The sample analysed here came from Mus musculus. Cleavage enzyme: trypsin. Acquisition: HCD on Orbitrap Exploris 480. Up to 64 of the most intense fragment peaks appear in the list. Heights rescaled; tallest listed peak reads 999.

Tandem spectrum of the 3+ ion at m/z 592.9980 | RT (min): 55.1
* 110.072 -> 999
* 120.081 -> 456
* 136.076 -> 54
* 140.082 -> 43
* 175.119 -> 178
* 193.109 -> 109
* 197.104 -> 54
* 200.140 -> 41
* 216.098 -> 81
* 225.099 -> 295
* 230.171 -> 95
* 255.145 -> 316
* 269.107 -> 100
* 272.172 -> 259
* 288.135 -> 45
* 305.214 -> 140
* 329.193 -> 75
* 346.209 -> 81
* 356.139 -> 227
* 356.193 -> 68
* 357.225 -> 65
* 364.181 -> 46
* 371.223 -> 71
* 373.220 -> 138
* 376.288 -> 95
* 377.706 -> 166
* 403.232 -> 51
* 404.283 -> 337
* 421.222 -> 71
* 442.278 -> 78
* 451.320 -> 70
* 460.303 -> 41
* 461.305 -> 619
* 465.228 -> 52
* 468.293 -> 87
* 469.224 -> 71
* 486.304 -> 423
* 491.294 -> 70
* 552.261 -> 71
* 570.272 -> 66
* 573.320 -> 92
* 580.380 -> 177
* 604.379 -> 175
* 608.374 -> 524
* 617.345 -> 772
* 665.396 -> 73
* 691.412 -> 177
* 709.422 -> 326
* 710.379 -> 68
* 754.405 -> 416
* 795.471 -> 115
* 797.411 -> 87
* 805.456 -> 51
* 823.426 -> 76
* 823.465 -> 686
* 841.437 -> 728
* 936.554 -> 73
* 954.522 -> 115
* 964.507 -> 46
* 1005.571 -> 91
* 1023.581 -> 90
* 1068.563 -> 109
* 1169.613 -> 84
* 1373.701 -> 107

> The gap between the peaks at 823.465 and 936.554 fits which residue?
Subtraction gives 113.089, which matches the residue mass of leucine or isoleucine (L/I) (113.084).

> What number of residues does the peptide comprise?
Residue count: 13.

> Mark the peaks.
imm. H	110.072
imm. F	120.081
y1	175.119
int SH-CO	197.104
int TN	216.098
int SH	225.099
y2-NH3	255.145
int HM	269.107
y2	272.172
cleaved tag	305.214
int SHM	356.139
y3-NH3	356.193
y3	373.220
a1	376.288
y6++	377.706
b1	404.283
y7++	421.222
b2	461.305
y4-H2O	468.293
int ISHM	469.224
y4	486.304
a3	580.380
b3	608.374
y5	617.345
b4-H2O	691.412
b4	709.422
y6	754.405
a5	795.471
b5-H2O	805.456
y7-H2O	823.426
b5	823.465
y7	841.437
b6	936.554
y8	954.522
b7-H2O	1005.571
b7	1023.581
y9	1068.563
y10	1169.613
y12	1373.701

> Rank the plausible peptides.
1. (tmtpro)-VGFTNISHMLTPR	very strong

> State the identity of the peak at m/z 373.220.
Peak at m/z 373.220, assigned y3: the last 3 residues (TPR), charge 1+.

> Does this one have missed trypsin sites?
No missed sites.

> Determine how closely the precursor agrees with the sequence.
Using the theoretical m/z of 592.9965, one obtains an error of +2.5 ppm.

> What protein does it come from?
Dimethylglycine dehydrogenase, mitochondrial (Dmgdh, Q9DBT9), residues 555 to 567.